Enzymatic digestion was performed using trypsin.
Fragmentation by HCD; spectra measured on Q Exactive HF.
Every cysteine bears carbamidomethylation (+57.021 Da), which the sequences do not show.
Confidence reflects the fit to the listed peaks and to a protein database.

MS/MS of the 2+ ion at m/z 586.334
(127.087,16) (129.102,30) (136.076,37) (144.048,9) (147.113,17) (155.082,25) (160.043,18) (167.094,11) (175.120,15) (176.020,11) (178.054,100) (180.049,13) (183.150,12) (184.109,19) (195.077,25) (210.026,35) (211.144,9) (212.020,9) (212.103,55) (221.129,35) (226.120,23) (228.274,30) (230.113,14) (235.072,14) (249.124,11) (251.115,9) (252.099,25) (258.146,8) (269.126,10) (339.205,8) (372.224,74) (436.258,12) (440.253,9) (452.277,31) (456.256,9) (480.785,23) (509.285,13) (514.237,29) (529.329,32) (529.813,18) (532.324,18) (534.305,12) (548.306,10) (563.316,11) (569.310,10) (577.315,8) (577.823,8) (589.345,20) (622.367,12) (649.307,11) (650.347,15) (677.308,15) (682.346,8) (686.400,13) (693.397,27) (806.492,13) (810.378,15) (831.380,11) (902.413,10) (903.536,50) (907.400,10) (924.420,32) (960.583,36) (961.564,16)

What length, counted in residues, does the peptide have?
Its length is 11 residues.

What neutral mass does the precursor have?
Multiplying (m/z − 1.00728) by 2 gives a neutral mass of 1170.653 Da.

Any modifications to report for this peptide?
No, nothing to report.

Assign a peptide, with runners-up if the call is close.
NPGPLALHPQK
Probability: 99%

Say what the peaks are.
129.10 [y1-H2O]; 147.11 [y1]; 184.11 [a2]; 195.08 [b2-NH3]; 212.10 [b2]; 251.12 [b3-H2O]; 252.10 [b3-NH3]; 258.15 [y2-NH3]; 269.13 [b3]; 339.21 [internal GPLA]; 372.22 [y3]; 436.26 [internal PGPLA]; 452.28 [y8^2+]; 480.79 [y9^2+]; 509.29 [y4]; 532.32 [internal PLALH]; 577.82 [precursor-NH3^2+]; 622.37 [y5]; 693.40 [y6]; 806.49 [y7]; 903.54 [y8]